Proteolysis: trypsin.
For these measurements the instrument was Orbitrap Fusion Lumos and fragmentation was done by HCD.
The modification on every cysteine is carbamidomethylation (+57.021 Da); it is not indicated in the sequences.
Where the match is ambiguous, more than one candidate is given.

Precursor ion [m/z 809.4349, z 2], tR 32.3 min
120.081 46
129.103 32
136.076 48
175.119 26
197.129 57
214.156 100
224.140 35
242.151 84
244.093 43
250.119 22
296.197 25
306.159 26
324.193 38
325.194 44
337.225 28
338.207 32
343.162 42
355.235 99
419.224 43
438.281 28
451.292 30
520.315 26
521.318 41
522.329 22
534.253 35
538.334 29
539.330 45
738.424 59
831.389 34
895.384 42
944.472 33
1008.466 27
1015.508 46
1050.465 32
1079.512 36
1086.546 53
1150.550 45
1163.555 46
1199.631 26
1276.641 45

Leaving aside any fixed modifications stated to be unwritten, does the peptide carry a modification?
Yes. What should be reported: oxidation on M9.

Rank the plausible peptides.
QLLLAAIDM(+15.99)VDANSK
Probability: 99%
Alternatives: none close

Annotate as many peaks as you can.
y4+	419.224
y5+	534.253
y8+	895.384
y9+	1008.466
y10+	1079.512
y11+	1150.550
b2+	242.151
b3+	355.235
b11+	1199.631
y1-H2O+	129.103
y8-CH4SO+	831.389
y9-CH4SO+	944.472
y10-CH4SO+	1015.508
y11-CH4SO+	1086.546
b2-H2O+	224.140
b3-H2O+	337.225
b3-NH3+	338.207
b4-NH3+	451.292
b5-NH3+	522.329
a2+	214.156